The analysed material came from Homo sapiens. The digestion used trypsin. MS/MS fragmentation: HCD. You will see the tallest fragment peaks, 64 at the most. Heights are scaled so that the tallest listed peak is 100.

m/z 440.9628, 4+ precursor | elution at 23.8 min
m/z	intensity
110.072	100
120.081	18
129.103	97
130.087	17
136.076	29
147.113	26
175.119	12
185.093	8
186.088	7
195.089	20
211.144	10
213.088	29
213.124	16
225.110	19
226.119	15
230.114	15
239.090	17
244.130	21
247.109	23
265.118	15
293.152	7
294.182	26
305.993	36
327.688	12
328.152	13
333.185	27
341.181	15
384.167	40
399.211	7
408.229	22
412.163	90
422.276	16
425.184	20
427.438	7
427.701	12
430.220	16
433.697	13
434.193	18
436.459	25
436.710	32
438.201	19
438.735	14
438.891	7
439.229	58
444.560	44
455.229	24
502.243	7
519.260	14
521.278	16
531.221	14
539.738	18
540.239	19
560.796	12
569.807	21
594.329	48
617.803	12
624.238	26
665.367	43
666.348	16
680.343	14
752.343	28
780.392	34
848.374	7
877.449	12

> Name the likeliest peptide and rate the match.
#1 EYHPDKNPN[+0.9840]AGDKFK 0.98

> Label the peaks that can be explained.
110.072,imm. H
129.103,y1-H2O
412.163,b3-H2O
439.229,y8(2+)
594.329,y5
444.560,y12(3+)
665.367,y6
780.392,y7
436.710,precursor-NH3(4+)
136.076,imm. Y
213.088,int(PD)
752.343,b6-H2O
333.185,y6(2+)
294.182,y2
624.238,b5-H2O
147.113,y1
436.459,precursor-H2O(4+)
455.229,int(PDKN)
244.130,int(DK)
540.239,b9-H2O(2+)+i
539.738,b9-H2O(2+)
120.081,imm. F
434.193,b7-NH3(2+)
130.087,y1-NH3
422.276,y3
430.220,y8-H2O(2+)
341.181,int(PDK)
265.118,a2
433.697,b7-H2O(2+)
617.803,y11(2+)
877.449,y8
185.093,int(PD-CO)
293.152,y8(3+)

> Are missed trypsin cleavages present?
The count is 2, after K6 and K13.

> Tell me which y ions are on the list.
y1, y2, y3, y5, y6, y7, y8, y11 and y12.

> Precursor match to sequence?
The error is +3.1 ppm relative to the theoretical m/z of 440.9614.

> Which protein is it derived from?
DnaJ homolog subfamily A member 2 (DNAJA2, O60884), residues 34 to 48.